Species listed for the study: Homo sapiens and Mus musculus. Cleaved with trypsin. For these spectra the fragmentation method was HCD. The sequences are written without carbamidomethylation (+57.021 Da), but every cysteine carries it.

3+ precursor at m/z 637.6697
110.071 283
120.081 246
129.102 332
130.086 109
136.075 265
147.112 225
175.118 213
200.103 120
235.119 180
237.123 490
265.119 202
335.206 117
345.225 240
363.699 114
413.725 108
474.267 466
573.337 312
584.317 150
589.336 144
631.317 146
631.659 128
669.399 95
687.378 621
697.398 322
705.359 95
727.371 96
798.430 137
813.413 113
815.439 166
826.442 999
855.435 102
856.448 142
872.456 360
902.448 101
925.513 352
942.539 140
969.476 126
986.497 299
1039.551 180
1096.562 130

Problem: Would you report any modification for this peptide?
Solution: No, nothing to report.

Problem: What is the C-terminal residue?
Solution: R (arginine).

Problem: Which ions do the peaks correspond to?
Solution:
y(1): 175.118
y(3): 345.225
y(4): 474.267
y(5): 573.337
y(6): 687.378
y(7): 815.439
y(8): 872.456
y(9): 986.497
y(15)^2+: 856.448
b(2): 200.103
b(5): 584.317
b(6): 697.398
b(7): 826.442
b(7)^2+: 413.725
b(8): 925.513
b(9): 1039.551
b(10): 1096.562
y(8)-NH3: 855.435
y(9)-NH3: 969.476

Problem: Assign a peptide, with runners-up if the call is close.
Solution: AQDRLIEVNGQNVEGLR (prob. 0.99)